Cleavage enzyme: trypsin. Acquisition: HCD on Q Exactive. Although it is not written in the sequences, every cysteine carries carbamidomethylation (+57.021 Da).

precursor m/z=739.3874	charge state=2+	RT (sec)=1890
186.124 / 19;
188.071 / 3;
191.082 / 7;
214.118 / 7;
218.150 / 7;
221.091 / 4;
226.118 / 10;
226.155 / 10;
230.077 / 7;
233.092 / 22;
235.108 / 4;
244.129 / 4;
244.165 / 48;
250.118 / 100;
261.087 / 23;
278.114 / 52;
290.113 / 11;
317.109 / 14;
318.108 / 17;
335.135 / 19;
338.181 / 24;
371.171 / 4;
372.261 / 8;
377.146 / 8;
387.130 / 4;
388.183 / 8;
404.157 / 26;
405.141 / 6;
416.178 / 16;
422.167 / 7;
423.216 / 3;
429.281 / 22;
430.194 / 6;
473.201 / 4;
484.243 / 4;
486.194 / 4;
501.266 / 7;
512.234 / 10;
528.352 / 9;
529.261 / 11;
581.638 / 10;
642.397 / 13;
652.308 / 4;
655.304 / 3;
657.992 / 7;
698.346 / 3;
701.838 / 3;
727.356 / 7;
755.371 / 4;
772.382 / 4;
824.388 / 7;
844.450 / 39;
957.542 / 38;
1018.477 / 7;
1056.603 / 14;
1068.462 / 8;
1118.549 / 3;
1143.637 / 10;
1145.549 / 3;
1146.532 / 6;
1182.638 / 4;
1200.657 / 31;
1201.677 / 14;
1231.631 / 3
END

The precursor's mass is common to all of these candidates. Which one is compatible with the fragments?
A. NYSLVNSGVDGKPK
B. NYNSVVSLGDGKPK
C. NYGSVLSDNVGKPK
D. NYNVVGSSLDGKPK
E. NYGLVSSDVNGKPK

NYGSVLSDNVGKPK, candidate C.

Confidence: 0.99
Ion assignments: 244.165 = y2, 372.261 = y3, 429.281 = y4, 528.352 = y5, 642.397 = y6, 844.450 = y8, 957.542 = y9, 1056.603 = y10, 1143.637 = y11, 1200.657 = y12, 278.114 = b2, 335.135 = b3, 422.167 = b4, 226.155 = y2-H2O, 1182.638 = y12-H2O, 261.087 = b2-NH3, 318.108 = b3-NH3, 404.157 = b4-H2O, 405.141 = b4-NH3, 250.118 = a2, 186.124 = internal GK, 214.118 = internal NV, 221.091 = internal YG, 226.118 = internal GSV-H2O, 230.077 = internal DN, 244.129 = internal GSV, 317.109 = internal SDN, 416.178 = internal SDNV, 430.194 = internal LSDN